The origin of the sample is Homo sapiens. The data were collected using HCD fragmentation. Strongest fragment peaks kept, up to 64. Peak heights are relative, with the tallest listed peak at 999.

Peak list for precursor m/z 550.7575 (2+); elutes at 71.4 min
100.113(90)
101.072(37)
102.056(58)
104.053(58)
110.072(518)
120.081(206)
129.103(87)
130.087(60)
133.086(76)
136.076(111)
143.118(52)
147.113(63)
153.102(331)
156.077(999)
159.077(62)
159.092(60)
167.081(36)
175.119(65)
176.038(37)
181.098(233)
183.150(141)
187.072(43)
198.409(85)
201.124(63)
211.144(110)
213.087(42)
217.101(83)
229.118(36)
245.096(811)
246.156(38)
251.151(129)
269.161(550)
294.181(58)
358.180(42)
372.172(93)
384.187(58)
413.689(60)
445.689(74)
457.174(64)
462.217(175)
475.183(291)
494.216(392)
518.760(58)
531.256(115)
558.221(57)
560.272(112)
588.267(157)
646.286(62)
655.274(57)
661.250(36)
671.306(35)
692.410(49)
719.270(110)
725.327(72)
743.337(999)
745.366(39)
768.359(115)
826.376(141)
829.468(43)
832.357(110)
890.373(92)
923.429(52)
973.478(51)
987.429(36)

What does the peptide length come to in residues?
The peptide is 9 residues long.

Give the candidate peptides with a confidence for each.
IPM(+15.99)PDFDLH
Chance of being right: 99%

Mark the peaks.
y1 156.077
y2 269.161
y3 384.187
y4 531.256
y5 646.286
y6 743.337
y6++ 372.172
y7 890.373
y7++ 445.689
y8 987.429
y8++ 494.216
b2 211.144
b3 358.180
b7 832.357
y2-H2O 251.151
y6-H2O 725.327
y7-CH4SO 826.376
y7-CH4SO++ 413.689
y8-CH4SO 923.429
y8-CH4SO++ 462.217
b3-CH4SO 294.181
b7-CH4SO 768.359
a2 183.150
prec-CH4SO++ 518.760
DL-CO internal 201.124
PD internal 213.087
PM(+15.99)-CO internal 217.101
DL internal 229.118
PM(+15.99) internal 245.096
PM(+15.99)PD internal 457.174
PDFD internal 475.183
PDFDL internal 588.267
PM(+15.99)PDFD internal 719.270
imm(M) 104.053
imm(H) 110.072
imm(F) 120.081

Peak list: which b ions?
b2, b3 and b7.